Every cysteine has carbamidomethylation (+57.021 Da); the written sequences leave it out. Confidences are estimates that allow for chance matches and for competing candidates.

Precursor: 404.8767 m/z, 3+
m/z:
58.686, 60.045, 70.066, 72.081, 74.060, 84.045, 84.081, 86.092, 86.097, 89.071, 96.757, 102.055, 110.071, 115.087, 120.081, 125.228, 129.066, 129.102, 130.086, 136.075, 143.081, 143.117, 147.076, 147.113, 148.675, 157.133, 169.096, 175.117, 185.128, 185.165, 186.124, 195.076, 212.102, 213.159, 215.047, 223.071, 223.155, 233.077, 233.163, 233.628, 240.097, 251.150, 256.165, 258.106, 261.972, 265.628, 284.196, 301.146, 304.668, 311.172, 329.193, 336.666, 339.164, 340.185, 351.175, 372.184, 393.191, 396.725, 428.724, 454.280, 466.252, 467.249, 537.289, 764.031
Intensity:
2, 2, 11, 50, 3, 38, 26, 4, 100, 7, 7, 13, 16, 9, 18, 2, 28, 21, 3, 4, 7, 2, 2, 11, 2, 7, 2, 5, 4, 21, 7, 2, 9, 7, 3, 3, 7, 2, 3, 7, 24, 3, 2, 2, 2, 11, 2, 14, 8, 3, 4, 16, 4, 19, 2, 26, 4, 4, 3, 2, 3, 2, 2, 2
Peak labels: y_1 175.117 | y_3 393.191 | y_4^2 265.628 | y_5^2 301.146 | y_6^2 336.666 | y_7^2 372.184 | y_8^2 428.724 | b_2 258.106 | y_3-64 329.193 | y_4-64 466.252 | y_4-64^2 233.628 | y_5-64 537.289 | y_6-64^2 304.668 | y_7-64^2 340.185 | y_8-64^2 396.725 | b_2-18 240.097 | b_3-18 339.164 | a_1 102.055 | internal-AA-28 115.087 | internal-AA 143.081 | internal-IA-28 157.133 | internal-IA 185.128 | internal-VI-28 185.165 | internal-VI 213.159 | internal-IAA 256.165 | internal-VIA 284.196 | internal-AAAH 351.175 | immonium V 72.081 | immonium E-18 84.045 | immonium L/I 86.097 | immonium H 110.071
Assignment: EQVIAAAHAM(ox)R
Probability: 0.99
Other contenders: none
Formula: C50H85N17O16S; Error: +0.1 ppm; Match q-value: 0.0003; From protein: Eukaryotic translation initiation factor 3 subunit C (TRIADDRAFT_57236, B3RYW2); Position in protein: 696-706; Order not fixed by the main ion series: E1-Q2, A9-M10

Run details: Sample species: Trichoplax sp. H2. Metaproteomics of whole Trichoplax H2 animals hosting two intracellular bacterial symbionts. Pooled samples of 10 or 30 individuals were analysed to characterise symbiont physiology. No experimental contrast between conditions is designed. The sample: material: whole animals. Enzyme used for proteolysis: trypsin. The peptide ions were fragmented by HCD; the mass spectrometer was Q Exactive.